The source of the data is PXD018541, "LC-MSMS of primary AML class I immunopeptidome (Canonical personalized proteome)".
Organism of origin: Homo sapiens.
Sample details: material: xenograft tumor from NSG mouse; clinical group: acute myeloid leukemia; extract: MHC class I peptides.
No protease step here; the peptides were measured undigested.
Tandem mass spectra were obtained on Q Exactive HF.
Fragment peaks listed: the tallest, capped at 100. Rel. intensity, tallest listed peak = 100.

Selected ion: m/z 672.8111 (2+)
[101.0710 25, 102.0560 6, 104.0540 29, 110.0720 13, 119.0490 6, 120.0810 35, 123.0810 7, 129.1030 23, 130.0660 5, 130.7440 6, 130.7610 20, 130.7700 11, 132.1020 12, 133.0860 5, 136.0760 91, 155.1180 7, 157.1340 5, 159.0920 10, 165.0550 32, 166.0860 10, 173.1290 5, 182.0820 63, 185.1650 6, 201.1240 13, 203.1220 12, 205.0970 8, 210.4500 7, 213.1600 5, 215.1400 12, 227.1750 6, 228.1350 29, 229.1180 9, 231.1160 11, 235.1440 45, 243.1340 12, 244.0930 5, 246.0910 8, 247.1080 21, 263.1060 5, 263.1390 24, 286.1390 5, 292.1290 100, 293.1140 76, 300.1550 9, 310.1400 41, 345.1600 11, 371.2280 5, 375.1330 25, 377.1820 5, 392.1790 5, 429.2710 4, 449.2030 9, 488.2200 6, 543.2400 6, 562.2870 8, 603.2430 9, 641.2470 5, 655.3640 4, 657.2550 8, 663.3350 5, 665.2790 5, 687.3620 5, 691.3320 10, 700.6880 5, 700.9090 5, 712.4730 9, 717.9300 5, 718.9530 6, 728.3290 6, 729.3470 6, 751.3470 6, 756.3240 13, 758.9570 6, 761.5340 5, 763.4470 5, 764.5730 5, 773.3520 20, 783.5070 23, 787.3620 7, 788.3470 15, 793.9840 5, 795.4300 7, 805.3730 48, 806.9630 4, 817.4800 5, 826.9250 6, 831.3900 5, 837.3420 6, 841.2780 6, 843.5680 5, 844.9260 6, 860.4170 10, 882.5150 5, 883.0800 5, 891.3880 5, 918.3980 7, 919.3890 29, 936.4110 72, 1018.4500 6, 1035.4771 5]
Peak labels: 101.0710 Q immonium; 102.0560 E immonium; 104.0540 M immonium; 136.0760 Y immonium; 182.0820 y1; 201.1240 int DL-CO; 203.1220 int MV-CO; 215.1400 int LE-CO; 228.1350 int VQ; 229.1180 int DL; 231.1160 int MV; 235.1440 a2; 243.1340 int LE; 244.0930 int EN; 246.0910 int NM; 263.1390 b2; 286.1390 int VAD; 292.1290 y2-H2O; 293.1140 y2-NH3; 300.1550 int ADL; 310.1400 y2; 345.1600 int NMV; 375.1330 int ENM; 392.1790 y3-NH3; 449.2030 b4; 488.2200 int LENM; 562.2870 b5; 663.3350 a6; 691.3320 b6; 787.3620 b7-H2O; 788.3470 b7-NH3; 805.3730 b7; 918.3980 b8-H2O; 919.3890 b8-NH3; 936.4110 b8; 1018.4500 b9-NH3; 1035.4771 b9
Top candidate: YVADLENMVQY
Reliability: near certain, 99%
PTMs: none; Error: +0.7 ppm; Cleavages seen: 8 of 10; Source protein: E3 ubiquitin-protein ligase RNF146 (RNF146, Q9NTX7); Position in protein: 145-155; Order not fixed by the main ion series: Y1-V2, A3-D4